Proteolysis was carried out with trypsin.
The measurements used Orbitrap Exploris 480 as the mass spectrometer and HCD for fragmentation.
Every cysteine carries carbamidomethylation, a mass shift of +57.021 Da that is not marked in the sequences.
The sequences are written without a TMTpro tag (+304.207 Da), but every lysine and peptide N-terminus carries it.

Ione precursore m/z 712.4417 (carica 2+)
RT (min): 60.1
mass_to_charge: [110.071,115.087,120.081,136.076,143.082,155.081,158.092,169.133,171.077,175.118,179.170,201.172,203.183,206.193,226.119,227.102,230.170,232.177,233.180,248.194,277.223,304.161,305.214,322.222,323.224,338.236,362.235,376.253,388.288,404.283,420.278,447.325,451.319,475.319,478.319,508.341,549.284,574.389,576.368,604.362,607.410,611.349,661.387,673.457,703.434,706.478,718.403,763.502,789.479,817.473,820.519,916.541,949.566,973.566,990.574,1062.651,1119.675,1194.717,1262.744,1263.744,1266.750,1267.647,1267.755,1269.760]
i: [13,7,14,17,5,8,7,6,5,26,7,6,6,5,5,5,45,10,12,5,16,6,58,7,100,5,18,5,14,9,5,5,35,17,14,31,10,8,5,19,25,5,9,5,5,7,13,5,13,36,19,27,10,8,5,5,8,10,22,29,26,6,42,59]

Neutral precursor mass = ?
By the relation M = (m/z − 1.00728) × 2, M is 1422.869 Da.

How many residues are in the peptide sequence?
Number of residues: 9.

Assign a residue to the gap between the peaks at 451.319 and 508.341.
Observed difference: 57.022. Matching residue: glycine (G). Residue mass: 57.021.

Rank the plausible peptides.
GLEGGVVGK
Estimated probability: 0.99

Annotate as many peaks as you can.
305.214 = tag ion, 362.235 = b1, 447.325 = a2, 451.319 = y1, 475.319 = b2, 508.341 = y2, 576.368 = a3, 604.362 = b3, 607.410 = y3, 661.387 = b4, 703.434 = parent-H2O 2+, 706.478 = y4, 718.403 = b5, 763.502 = y5, 789.479 = a6, 817.473 = b6, 820.519 = y6, 916.541 = b7, 949.566 = y7, 973.566 = b8, 1062.651 = y8